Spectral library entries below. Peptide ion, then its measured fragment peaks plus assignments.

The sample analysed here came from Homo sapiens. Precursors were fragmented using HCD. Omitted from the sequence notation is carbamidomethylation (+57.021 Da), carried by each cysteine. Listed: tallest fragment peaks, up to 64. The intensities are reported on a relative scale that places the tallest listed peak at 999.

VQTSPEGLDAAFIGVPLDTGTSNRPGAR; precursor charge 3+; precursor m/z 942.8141
<peaks>
mz:110.030 ab:31
mz:112.629 ab:27
mz:117.102 ab:131
mz:120.461 ab:31
mz:129.043 ab:27
mz:151.026 ab:29
mz:166.762 ab:36
mz:205.803 ab:32
mz:211.107 ab:171 b2-NH3
mz:214.205 ab:28
mz:228.134 ab:532 b2
mz:257.204 ab:30
mz:311.172 ab:60 b3-H2O
mz:327.128 ab:47
mz:329.181 ab:120 b3
mz:359.936 ab:29
mz:371.191 ab:38 internal LDAA
mz:380.190 ab:39
mz:386.529 ab:30
mz:398.203 ab:171 b4-H2O
mz:399.193 ab:32
mz:408.444 ab:30
mz:416.213 ab:112 b4
mz:444.894 ab:36
mz:499.421 ab:28
mz:508.765 ab:107 y10²⁺
mz:558.434 ab:28
mz:671.346 ab:174 y13²⁺
mz:730.262 ab:32
mz:749.393 ab:188 y15²⁺
mz:799.386 ab:33
mz:804.415 ab:367
mz:805.932 ab:153 y16²⁺
mz:833.418 ab:84
mz:855.445 ab:34
mz:873.648 ab:33
mz:879.468 ab:150 y17²⁺
mz:898.115 ab:67
mz:903.793 ab:53
mz:914.984 ab:182 y18²⁺
mz:931.141 ab:84
mz:936.813 ab:179 prec-H2O³⁺
mz:950.505 ab:270 y19²⁺
mz:1008.017 ab:278 y20²⁺
mz:1016.524 ab:134 y10
mz:1040.094 ab:30
mz:1052.498 ab:33
mz:1064.565 ab:99 y21²⁺
mz:1093.069 ab:293 y22²⁺
mz:1157.589 ab:178 y23²⁺
mz:1197.100 ab:42
mz:1197.620 ab:44
mz:1206.115 ab:999 y24²⁺
mz:1233.605 ab:40
mz:1249.632 ab:325 y25²⁺
mz:1300.156 ab:560 y26²⁺
mz:1303.253 ab:29
mz:1304.272 ab:35
mz:1356.662 ab:41
mz:1444.224 ab:38
mz:1509.775 ab:29
mz:1517.561 ab:32
mz:1911.516 ab:31
mz:1965.504 ab:29
</peaks>
Probability: 0.99